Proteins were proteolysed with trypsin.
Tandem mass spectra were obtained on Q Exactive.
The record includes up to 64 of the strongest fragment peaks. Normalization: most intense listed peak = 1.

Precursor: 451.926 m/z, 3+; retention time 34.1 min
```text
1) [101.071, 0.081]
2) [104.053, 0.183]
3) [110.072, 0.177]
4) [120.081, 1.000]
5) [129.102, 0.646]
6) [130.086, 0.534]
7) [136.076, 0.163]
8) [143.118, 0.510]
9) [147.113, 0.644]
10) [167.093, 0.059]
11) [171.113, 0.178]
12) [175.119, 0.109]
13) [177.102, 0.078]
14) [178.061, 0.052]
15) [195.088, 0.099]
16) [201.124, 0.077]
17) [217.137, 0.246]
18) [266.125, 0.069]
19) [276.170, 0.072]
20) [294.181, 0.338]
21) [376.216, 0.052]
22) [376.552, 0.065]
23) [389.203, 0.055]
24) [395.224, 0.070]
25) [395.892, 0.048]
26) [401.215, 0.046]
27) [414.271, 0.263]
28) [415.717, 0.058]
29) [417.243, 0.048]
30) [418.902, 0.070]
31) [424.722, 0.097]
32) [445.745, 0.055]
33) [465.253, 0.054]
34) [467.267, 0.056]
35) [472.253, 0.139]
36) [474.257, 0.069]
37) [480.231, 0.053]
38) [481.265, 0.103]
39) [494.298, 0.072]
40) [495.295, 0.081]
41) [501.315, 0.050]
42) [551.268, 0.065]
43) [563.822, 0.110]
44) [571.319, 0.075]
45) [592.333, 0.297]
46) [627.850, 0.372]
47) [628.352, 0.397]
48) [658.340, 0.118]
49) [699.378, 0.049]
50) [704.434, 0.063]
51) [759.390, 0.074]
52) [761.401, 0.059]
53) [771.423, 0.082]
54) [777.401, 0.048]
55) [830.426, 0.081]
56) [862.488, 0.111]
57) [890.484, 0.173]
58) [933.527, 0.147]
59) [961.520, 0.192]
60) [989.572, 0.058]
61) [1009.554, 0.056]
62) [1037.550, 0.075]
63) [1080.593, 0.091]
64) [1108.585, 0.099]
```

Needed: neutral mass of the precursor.
In daltons, 1352.756, from (m/z − 1.00728) × 3.

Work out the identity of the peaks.
147.113 y1 +K, 294.181 y2 +F, 494.298 y4 +SL, 704.434 y6 +PI, 989.572 y8 +ER, 495.295 y8(2+), 563.822 y9(2+) +H, 376.216 y9(3+), 592.333 y10(2+) +G, 395.224 y10(3+), 627.850 y11(2+) +A, 418.902 y11(3+), 171.113 b2 +VA, 474.257 b9(2+), 129.102 y1-H2O, 130.086 y1-NH3, 276.170 y2-H2O, 465.253 b9-H2O(2+), 143.118 a2, 167.093 internal GH-CO, 195.088 internal GH, 201.124 internal IS, 266.125 internal AGH, 480.231 internal GHER, 110.072 immonium H, 120.081 immonium F, 376.552 y9(3+)+i, 628.352 y11(2+)+i

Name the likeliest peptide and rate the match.
VAGHERPISLFK
Conf.: almost certain